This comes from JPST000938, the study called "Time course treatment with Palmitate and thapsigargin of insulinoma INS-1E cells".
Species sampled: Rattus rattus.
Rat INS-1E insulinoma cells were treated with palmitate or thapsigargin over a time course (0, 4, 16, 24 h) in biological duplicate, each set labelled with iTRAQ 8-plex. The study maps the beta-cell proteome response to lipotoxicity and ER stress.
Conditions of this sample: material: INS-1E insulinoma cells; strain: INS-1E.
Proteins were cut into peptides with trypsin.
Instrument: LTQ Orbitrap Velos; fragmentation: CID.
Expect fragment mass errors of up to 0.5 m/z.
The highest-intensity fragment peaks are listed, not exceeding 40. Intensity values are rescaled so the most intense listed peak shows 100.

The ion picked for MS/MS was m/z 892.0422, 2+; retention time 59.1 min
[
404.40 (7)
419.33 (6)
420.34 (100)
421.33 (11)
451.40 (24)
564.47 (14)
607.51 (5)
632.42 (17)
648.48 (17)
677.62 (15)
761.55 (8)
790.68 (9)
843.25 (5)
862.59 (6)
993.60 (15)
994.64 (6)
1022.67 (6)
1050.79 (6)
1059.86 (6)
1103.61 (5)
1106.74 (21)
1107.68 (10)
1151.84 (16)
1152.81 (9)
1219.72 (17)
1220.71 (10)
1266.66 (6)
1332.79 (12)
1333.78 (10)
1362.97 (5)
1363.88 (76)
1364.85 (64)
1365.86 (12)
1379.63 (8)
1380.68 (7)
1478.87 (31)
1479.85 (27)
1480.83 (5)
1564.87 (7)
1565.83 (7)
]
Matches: {"[+304.2054]-DPDTFLIIIK[+304.2054]": "high, 99%"}
Calculated mass: 1782.0752 Da
Error: -3.0 ppm
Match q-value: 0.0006
Source protein: 3-hydroxyisobutyryl-CoA hydrolase, mitochondrial (Hibch, Q5XIE6)
Ion assignments: 420.34 is b(1), 421.33 is b(1) 13C, 451.40 is y(1), 564.47 is y(2), 632.42 is b(3), 677.62 is y(3), 790.68 is y(4), 862.59 is b(5)-H2O, 993.60 is b(6), 994.64 is b(6) 13C, 1050.79 is y(6), 1106.74 is b(7), 1107.68 is b(7) 13C, 1151.84 is y(7), 1152.81 is y(7) 13C, 1219.72 is b(8), 1220.71 is b(8) 13C, 1332.79 is b(9), 1333.78 is b(9) 13C, 1363.88 is y(9), 1364.85 is y(9) 13C